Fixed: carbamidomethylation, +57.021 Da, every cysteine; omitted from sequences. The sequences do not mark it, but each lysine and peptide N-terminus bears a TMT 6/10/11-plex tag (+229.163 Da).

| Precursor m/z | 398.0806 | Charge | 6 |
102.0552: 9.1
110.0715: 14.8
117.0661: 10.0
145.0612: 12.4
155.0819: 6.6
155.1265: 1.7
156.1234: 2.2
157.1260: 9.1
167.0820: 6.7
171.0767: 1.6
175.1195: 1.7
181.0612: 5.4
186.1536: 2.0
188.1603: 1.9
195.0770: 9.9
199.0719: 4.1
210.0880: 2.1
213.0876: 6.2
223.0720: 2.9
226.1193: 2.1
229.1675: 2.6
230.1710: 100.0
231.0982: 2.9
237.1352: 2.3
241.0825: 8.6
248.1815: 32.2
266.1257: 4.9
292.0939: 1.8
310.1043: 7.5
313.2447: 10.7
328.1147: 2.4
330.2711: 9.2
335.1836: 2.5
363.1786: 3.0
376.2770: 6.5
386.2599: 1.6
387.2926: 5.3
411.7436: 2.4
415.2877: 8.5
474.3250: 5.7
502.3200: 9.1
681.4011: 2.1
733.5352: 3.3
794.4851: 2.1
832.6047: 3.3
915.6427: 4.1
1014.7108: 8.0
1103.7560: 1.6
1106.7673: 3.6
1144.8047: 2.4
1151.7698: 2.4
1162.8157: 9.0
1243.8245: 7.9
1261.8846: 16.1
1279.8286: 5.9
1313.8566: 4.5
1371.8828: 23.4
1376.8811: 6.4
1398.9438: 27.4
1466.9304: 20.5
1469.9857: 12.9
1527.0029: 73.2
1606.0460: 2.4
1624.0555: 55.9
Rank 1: EESGKPGAHVTVKK
Estimated confidence: low
Fragment annotation:
y(1)+ 376.2770
y(2)+ 733.5352
y(3)+ 832.6047
y(4)-H2O+ 915.6427
y(5)-H2O+ 1014.7108
y(6)-H2O+ 1151.7698
y(8)-H2O+ 1279.8286
y(9)-H2O+ 1376.8811
immonium E 102.0552
immonium H 110.0715
tag ion 230.1710

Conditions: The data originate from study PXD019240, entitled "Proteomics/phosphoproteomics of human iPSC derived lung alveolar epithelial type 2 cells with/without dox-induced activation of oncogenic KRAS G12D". The specimen is from Homo sapiens. The sample: strain: iPSC line with NKX2-1 GFP and SFTPC tdTomato reporters; material: iPSC-derived alveolar epithelial type 2 cells; genotype: doxycycline-inducible KRAS G12D in AAVS1; extract: whole proteome; tmt mix: doxycycline vs vehicle. Digestion enzyme: trypsin. The mass spectrometer was Q Exactive HF-X. Fragment peaks have been charge-reduced to 1+ wherever their charge could be determined.